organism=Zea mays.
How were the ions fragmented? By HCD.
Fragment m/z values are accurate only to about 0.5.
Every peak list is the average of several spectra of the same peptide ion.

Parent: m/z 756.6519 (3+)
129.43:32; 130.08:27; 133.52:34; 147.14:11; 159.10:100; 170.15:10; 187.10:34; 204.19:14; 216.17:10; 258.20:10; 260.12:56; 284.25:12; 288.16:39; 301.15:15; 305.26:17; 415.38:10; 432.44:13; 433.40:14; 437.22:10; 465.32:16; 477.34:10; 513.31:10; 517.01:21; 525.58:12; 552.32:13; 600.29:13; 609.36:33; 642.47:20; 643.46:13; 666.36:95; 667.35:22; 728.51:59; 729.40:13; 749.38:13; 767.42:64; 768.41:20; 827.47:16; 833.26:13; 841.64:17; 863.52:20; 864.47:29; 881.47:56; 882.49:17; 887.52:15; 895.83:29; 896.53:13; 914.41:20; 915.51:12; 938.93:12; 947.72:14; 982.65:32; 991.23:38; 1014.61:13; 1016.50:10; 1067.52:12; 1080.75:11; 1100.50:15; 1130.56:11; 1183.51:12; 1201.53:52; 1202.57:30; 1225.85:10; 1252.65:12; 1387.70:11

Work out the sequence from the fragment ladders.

The precursor sits at m/z 756.6519 with charge 3+, so the neutral mass is 2266.934 Da.

y series, read from the C-terminus, starting from water plus a proton (19.018):
y1 147.14: +128.12 = K/Q
y2 204.19: +57.05 = G
y3 305.26: +101.07 = T
y? 465.32: +160.06 = perhaps C + G (order unknown)
y? 552.32: +87.00 = S
y? 609.36: +57.04 = G
y? 666.36: +57.00 = G
y? 767.42: +101.06 = T
y? 881.47: +114.05 = N
y? 1067.52: +186.05 = W
y? 1252.65: +185.13 = perhaps A + N, or G + K/Q (order unknown)
Subtract the last y ion from the whole peptide (MH+): 1015.29 = a gap, left open

b-ion ladder, read starting at the N-terminus, from a single proton (1.007):
b2 288.16: +287.15 = perhaps M + R, or T + W (order unknown)
b? 887.52: +599.36 = a gap, left open
b? 1016.50: +128.98 = E
b? 1130.56: +114.06 = tentatively N, or G + G
b? 1201.53: +70.97 = A
b? 1387.70: +186.17 = W

So far the sequence reads <287.15><599.36>E<114.06>AWNTGGS<160.06>TG(K/Q), with masses in place of the unread parts.

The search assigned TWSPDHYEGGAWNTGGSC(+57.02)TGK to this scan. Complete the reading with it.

287.15: TW, 287.127 by calculation
599.36: SPDHY, 599.234 by calculation
114.06: GG, 114.043 by calculation
160.06: C(+57.02), 160.031 by calculation
The whole peptide comes to 2266.934 Da, against 2266.934 measured.

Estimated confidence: 99%
Fragment matches: 147.14 [y1], 159.10 [imm. W], 204.19 [y2], 260.12 [a2], 288.16 [b2], 305.26 [y3], 465.32 [y4], 552.32 [y5], 609.36 [y6], 666.36 [y7], 667.35 [y7 iso1], 749.38 [y8-H2O], 767.42 [y8], 768.41 [y8 iso1], 841.64 [y16^2], 863.52 [y9-H2O], 864.47 [y9-NH3], 881.47 [y9], 882.49 [y9 iso1], 887.52 [b7], 947.72 [y18^2], 982.65 [b18^2], 991.23 [y19^2], 1016.50 [b8], 1067.52 [y10], 1130.56 [b10], 1183.51 [b11-H2O], 1201.53 [b11], 1202.57 [b11 iso1], 1252.65 [y13], 1387.70 [b12]